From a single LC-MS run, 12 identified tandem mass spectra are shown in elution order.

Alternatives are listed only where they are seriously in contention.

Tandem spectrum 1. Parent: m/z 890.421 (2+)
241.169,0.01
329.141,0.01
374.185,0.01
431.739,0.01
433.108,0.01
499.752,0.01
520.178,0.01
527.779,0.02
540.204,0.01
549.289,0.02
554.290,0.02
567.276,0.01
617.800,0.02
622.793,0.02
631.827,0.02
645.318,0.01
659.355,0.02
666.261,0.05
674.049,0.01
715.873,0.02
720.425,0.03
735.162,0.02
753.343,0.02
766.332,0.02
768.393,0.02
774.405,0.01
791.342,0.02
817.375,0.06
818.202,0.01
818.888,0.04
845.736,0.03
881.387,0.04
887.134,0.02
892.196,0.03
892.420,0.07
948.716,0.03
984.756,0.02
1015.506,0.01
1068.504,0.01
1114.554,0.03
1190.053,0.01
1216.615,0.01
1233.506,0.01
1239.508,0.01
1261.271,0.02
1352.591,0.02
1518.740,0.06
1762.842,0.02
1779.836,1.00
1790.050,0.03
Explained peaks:
- y6, 666.26
- b3, 374.19
- b8, 1015.51
- b9, 1114.55
- b13, 1518.74
- b14++, 817.38
- b8-NH3++, 499.75
- b9-NH3++, 549.29
- p, 1779.84
Sequence: NMKRKQNDVFGEADQ
ID confidence: very likely
Close rivals: -
Formula: C73H118N24O26S | Theoretical neutral mass: 1778.8370 Da | Neutral mass: 1778.827 Da | Order taken from the database: N1-K3, R4-D8, F10-A13

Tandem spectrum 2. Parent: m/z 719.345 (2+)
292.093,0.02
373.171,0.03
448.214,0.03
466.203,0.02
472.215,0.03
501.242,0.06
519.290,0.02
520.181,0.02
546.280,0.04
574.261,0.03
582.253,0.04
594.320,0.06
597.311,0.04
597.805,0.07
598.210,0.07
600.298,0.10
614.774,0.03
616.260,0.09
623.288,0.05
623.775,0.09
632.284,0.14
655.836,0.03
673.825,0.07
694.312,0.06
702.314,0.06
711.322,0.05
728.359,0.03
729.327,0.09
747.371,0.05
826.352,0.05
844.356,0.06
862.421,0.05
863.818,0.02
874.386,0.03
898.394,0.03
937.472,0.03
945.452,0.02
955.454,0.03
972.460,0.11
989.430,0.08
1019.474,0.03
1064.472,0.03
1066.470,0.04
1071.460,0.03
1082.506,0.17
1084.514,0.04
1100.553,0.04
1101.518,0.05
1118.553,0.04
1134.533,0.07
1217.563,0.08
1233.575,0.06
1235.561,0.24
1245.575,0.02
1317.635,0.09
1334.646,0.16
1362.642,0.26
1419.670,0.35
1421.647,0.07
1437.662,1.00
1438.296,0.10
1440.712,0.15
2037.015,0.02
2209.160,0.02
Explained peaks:
- y5, 594.32
- y8, 937.47
- y10++, 597.31
- b3, 373.17
- b5, 616.26
- b6, 729.33
- b7, 844.36
- b8, 972.46
- b10++, 632.28
- b11, 1362.64
- y4-H2O, 448.21
- b6-H2O, 711.32
- b7-H2O, 826.35
- b8-NH3, 955.45
- b9-H2O, 1082.51
- b10-H2O, 1245.58
- b10-H2O++, 623.29
- b10-NH3++, 623.78
- a11, 1334.65
- KQYV internal, 519.29
Sequence: EDKQDIDKQYVG
ID confidence: near certain
Close rivals: -
Formula: C61H96N16O24 | Theoretical neutral mass: 1436.6783 Da | Neutral mass: 1436.675 Da | Order taken from the database: E1-D2, Q9-Y10

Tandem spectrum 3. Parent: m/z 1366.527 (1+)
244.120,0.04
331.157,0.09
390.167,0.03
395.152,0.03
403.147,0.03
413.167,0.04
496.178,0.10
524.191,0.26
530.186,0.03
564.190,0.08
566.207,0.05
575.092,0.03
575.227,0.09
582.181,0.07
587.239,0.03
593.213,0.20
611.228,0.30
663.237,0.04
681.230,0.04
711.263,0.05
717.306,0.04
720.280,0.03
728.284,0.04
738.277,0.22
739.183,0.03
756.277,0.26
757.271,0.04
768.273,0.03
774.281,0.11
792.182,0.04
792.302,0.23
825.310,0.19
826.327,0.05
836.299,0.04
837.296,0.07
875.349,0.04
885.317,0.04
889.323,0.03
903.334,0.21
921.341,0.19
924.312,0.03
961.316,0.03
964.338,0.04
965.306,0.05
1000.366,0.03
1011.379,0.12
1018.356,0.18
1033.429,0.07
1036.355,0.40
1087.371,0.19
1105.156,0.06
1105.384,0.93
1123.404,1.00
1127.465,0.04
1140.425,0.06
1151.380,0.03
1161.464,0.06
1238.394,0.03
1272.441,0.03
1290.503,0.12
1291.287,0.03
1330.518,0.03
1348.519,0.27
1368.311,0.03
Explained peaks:
- y3, 331.16
- y5, 575.23
- y6, 738.28
- y7, 825.31
- y9, 1011.38
- y10, 1140.43
- b4, 413.17
- b7, 792.30
- b8, 921.34
- b9, 1036.36
- b10, 1123.40
- y6-H2O, 720.28
- b6-H2O, 611.23
- b7-H2O, 774.28
- b8-H2O, 903.33
- b9-H2O, 1018.36
- b10-H2O, 1105.38
- p-H2O, 1348.52
Sequence: EPEGESYEDSPQ
ID confidence: near certain
Close rivals: -
Formula: C56H79N13O27 | Theoretical neutral mass: 1365.5208 Da | Neutral mass: 1365.520 Da | Order taken from the database: E1-P2, P11-Q12

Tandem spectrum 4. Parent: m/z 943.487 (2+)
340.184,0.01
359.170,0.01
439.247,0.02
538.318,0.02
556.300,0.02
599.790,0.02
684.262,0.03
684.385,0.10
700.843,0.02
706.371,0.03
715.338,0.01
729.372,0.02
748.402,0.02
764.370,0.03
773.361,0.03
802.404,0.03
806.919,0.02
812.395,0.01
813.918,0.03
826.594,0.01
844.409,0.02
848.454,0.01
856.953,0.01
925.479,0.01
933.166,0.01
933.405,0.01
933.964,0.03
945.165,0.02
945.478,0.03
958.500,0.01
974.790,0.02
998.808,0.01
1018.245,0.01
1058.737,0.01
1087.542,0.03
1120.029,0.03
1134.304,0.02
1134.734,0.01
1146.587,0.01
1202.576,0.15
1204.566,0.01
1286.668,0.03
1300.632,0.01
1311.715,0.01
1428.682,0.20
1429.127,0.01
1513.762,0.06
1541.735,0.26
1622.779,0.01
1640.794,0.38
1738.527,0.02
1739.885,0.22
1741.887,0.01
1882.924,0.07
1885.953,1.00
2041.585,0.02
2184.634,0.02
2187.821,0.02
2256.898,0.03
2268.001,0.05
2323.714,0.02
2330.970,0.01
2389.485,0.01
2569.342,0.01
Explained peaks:
- y6, 684.39
- b3, 359.17
- b8, 958.50
- b9, 1087.54
- b10, 1202.58
- b12, 1428.68
- b13, 1541.74
- b14, 1640.79
- b15, 1739.89
- b14-H2O, 1622.78
- b14-NH3++, 812.40
- p, 1885.95
- PEI internal, 340.18
- PEIV internal, 439.25
- PEIVV internal, 538.32
Sequence: MVQSKRDIEDPEIVVQ
ID confidence: very likely
Close rivals: -
Formula: C80H136N22O28S | Theoretical neutral mass: 1884.9615 Da | Neutral mass: 1884.959 Da | Order taken from the database: M1-Q3, S4-I8, P11-E12

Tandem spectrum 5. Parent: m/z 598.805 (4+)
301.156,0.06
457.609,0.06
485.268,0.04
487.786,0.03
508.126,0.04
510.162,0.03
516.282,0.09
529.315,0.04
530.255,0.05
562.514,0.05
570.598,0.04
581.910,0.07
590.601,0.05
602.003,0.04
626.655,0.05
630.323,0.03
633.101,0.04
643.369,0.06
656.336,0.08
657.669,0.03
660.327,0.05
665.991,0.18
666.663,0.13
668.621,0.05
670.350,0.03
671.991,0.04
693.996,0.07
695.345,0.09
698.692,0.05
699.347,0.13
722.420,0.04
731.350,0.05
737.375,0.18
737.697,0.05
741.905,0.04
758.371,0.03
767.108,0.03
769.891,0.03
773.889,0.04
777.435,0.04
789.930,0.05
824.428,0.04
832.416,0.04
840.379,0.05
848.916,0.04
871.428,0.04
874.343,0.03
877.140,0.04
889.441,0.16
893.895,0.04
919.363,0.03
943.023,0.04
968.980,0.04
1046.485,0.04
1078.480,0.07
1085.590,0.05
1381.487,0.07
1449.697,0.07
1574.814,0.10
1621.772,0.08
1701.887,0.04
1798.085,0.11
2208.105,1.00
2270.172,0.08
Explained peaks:
- y7, 889.44
- y10++, 630.32
- y17+++, 698.69
- y18, 2208.11
- b5, 485.27
- b14, 1574.81
- y7-H2O, 871.43
Sequence: AINVSSRFEEEIKAEQEERK
ID confidence: very likely
Close rivals: -
Formula: C101H166N30O37 | Theoretical neutral mass: 2391.2030 Da | Neutral mass: 2391.191 Da | Order taken from the database: A1-I2, V4-S5, S6-E10, E11-K13, E15-K20

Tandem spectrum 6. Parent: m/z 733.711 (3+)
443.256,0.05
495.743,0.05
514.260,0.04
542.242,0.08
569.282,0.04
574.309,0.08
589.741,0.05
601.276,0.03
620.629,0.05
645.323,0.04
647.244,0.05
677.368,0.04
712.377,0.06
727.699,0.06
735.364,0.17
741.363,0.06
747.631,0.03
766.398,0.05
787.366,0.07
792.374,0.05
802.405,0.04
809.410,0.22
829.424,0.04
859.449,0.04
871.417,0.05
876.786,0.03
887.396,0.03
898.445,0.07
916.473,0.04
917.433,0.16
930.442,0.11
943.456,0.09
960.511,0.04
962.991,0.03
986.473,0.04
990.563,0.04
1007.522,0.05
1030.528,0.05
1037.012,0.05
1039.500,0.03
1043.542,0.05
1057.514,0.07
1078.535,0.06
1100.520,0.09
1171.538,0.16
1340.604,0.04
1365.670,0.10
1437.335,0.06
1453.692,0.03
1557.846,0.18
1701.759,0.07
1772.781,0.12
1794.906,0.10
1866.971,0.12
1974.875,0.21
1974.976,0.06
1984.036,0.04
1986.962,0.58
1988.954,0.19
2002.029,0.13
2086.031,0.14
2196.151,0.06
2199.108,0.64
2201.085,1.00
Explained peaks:
- y5, 542.24
- y8, 809.41
- y10, 1057.51
- y16, 1701.76
- y18++, 943.46
- y19, 1986.96
- y20, 2086.03
- y20++, 1043.54
- b12++, 645.32
- b16++, 829.42
- b17, 1794.91
- y10-H2O, 1039.50
- b14-H2O++, 735.36
- p-H2O+++, 727.70
- p, 2199.11
Sequence: LVTLASHHPADFTPAVHASLD
ID confidence: very likely
Close rivals: -
Formula: C99H151N27O30 | Theoretical neutral mass: 2198.1120 Da | Neutral mass: 2198.111 Da | Order taken from the database: L4-A5, S6-D11, P14-V16, A18-D21
Probably mixed in: MEQRLEQGQAIDDLMPAQK (3+), giving y4 443.26, b6 787.37, y7 802.41, y8 917.43, b10 1171.54

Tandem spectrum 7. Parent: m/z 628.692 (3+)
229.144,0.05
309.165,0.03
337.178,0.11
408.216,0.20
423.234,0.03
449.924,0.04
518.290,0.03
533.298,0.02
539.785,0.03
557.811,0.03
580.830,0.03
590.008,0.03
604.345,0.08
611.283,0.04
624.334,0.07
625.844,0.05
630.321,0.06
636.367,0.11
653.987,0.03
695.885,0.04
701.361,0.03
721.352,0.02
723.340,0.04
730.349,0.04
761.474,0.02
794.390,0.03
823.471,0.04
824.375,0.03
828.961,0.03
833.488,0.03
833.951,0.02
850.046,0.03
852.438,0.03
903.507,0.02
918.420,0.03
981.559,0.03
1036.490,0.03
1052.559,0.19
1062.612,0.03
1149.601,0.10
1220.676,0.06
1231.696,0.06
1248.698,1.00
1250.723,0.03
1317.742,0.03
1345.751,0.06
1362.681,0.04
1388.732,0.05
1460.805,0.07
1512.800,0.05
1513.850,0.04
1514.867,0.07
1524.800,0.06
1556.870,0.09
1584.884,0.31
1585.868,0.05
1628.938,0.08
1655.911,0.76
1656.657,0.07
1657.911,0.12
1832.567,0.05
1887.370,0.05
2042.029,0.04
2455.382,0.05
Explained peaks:
- y7, 636.37
- y14, 1231.70
- b8, 823.47
- b13, 1248.70
- b14, 1345.75
- b16, 1513.85
- b17, 1584.88
- b18, 1655.91
Sequence: ERKPAAGLSAAPVPPAAAPL
ID confidence: very likely
Close rivals: -
Formula: C85H142N24O24 | Theoretical neutral mass: 1883.0629 Da | Neutral mass: 1883.054 Da | Order taken from the database: E1-A6, G7-L8, S9-V13, P15-A16, P19-L20

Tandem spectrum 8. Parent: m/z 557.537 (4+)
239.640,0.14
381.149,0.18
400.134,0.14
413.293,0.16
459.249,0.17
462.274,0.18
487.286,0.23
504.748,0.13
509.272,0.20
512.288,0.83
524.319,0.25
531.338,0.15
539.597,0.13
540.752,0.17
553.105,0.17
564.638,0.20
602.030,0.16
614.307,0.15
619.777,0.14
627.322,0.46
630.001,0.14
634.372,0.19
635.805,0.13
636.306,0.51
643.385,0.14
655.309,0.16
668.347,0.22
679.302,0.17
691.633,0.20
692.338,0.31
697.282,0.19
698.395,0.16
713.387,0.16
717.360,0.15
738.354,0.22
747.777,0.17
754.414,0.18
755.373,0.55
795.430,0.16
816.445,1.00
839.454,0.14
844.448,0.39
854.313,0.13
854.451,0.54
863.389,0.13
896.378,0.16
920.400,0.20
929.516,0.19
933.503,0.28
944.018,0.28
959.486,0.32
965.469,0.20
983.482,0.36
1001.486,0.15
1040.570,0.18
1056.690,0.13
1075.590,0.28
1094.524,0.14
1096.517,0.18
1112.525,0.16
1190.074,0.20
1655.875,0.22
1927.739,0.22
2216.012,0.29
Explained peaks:
- y4, 512.29
- y5, 627.32
- y6, 755.37
- y7, 854.45
- y8, 983.48
- y9, 1112.53
- y11++, 635.81
- y12++, 692.34
- b7, 844.45
- y6-NH3, 738.35
- y8-H2O, 965.47
- y9-H2O, 1094.52
- b11-NH3++, 614.31
- a7, 816.45
- QDH internal, 381.15
Sequence: [Acetyl]-MKRAPAFLSAEEVQDHLRS
ID confidence: very likely
Close rivals: -
Formula: C96H155N29O30S | Theoretical neutral mass: 2226.1215 Da | Neutral mass: 2226.119 Da | Order taken from the database: M1-F7, S9-A10, H16-S19

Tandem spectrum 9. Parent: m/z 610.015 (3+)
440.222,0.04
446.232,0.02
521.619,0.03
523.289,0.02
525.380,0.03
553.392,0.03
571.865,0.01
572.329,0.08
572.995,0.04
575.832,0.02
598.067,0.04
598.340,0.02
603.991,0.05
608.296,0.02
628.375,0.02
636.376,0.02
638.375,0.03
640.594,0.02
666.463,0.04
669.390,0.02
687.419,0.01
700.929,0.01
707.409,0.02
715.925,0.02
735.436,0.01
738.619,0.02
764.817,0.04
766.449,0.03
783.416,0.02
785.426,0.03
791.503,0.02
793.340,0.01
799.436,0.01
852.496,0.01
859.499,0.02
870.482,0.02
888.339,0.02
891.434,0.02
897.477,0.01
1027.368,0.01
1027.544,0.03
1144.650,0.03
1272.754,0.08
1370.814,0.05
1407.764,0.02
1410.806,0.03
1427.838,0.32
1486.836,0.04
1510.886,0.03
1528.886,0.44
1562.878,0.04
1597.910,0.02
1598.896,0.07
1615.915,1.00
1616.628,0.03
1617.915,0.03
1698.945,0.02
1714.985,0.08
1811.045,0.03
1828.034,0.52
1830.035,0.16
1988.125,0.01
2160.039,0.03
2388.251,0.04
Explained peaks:
- y9++, 572.33
- y10++, 636.38
- y11, 1370.81
- y12, 1427.84
- y13, 1528.89
- y14, 1615.92
- y15, 1714.99
- y12-NH3, 1410.81
- y13-H2O, 1510.89
- y14-H2O, 1597.91
- y14-NH3, 1598.90
- p, 1828.03
Sequence: [Acetyl]-AVSTGVKVPRNFRLLE
ID confidence: very likely
Close rivals: -
Formula: C82H138N24O23 | Theoretical neutral mass: 1827.0367 Da | Neutral mass: 1827.023 Da | Order taken from the database: V8-E16

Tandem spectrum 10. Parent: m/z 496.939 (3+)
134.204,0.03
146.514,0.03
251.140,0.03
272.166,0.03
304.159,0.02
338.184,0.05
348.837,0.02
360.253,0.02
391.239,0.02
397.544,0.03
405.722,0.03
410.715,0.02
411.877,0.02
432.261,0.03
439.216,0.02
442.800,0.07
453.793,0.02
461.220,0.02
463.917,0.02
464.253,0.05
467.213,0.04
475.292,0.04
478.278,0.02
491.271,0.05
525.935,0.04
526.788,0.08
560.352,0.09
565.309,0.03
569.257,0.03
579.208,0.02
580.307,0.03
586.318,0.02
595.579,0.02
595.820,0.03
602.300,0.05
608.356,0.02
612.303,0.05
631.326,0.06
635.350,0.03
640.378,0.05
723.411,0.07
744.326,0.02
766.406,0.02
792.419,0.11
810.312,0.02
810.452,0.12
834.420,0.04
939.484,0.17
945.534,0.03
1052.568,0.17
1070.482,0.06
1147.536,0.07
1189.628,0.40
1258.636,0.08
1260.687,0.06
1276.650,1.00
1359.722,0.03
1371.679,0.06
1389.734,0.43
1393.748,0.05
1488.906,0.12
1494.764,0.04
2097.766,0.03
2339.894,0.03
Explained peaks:
- y2, 304.16
- y3, 432.26
- y4, 560.35
- y5, 723.41
- y6, 810.45
- y6++, 405.72
- y7, 939.48
- y8, 1052.57
- y8++, 526.79
- y9, 1189.63
- y10, 1276.65
- y11, 1389.73
- y11+++, 463.92
- b7, 766.41
- y4-NH3++, 272.17
- y6-H2O, 792.42
- y9-H2O++, 586.32
- y10-H2O, 1258.64
- p-NH3+++, 491.27
Sequence: VLSHLESYKKRE
ID confidence: near certain
Close rivals: -
Formula: C66H109N19O20 | Theoretical neutral mass: 1487.8096 Da | Neutral mass: 1487.795 Da | Order taken from the database: R11-E12

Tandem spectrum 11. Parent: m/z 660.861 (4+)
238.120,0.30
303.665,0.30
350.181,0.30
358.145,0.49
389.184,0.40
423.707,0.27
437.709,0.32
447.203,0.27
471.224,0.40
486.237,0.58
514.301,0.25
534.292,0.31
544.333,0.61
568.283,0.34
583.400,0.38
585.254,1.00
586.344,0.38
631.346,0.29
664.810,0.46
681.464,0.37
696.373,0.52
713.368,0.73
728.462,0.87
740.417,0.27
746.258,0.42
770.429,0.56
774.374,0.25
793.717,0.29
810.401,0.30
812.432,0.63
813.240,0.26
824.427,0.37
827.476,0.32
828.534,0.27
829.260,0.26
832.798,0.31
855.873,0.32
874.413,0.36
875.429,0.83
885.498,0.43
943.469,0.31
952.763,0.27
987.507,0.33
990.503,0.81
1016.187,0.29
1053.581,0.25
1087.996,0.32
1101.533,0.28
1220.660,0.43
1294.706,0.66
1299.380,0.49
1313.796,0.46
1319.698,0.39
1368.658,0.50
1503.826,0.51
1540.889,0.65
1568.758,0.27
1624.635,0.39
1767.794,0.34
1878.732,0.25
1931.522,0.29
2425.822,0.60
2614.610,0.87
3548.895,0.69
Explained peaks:
- y8, 728.46
- y13, 1313.80
- y16++, 827.48
- b3, 389.18
- b7, 874.41
- b7++, 437.71
- b8, 987.51
- b9, 1101.53
- y20-H2O++, 1053.58
Sequence: M[Oxidation]QLKPMEINPEMLNKVLAKLGVAG
ID confidence: very likely
Close rivals: -
Formula: C116H202N30O33S3 | Theoretical neutral mass: 2639.4213 Da | Neutral mass: 2639.415 Da | Order taken from the database: M1-L3, K4-E7, P10-E11, M12-V16, L17-G24

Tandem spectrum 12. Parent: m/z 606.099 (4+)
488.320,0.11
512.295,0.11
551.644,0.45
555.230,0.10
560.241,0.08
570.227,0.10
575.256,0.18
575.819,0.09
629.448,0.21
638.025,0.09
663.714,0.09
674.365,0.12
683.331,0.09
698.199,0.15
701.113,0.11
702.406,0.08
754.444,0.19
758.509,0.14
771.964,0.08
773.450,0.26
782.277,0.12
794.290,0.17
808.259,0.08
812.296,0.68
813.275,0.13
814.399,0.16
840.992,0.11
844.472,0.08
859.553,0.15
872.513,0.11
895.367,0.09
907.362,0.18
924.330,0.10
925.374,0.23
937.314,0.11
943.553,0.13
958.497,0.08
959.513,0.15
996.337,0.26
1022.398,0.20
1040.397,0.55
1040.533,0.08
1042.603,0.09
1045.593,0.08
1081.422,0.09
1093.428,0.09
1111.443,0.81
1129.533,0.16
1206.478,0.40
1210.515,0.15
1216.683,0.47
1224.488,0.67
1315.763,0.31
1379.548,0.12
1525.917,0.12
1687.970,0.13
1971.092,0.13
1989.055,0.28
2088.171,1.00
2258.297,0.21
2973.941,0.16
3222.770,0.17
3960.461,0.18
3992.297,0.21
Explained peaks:
- y6, 758.51
- y7, 859.55
- y10, 1216.68
- y11, 1315.76
- y13++, 771.96
- y17+++, 663.71
- y18, 2088.17
- y20, 2258.30
- y17-H2O, 1971.09
Sequence: YGIVADLFKVVPEMTEILKKK
ID confidence: very likely
Close rivals: -
Formula: C114H189N25O30S | Theoretical neutral mass: 2420.3753 Da | Neutral mass: 2420.367 Da | Order taken from the database: G2-I3, A5-F8, K9-V10, P12-M14, E16-K21

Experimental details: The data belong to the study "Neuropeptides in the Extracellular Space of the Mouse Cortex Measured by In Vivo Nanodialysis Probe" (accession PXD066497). The sample was taken from Mus musculus. Neuropeptides in the extracellular space of mouse primary somatosensory cortex were sampled in vivo with a membrane-free silicon nanodialysis probe and analysed by LC-MS (DDA-PASEF discovery, PRM-PASEF targeted). Somatosensory cortex tissue extracts were analysed by DDA to build a spectral library and to compare peptides with local mRNA expression. The samples were not digested with a protease. Instrument: timsTOF Pro.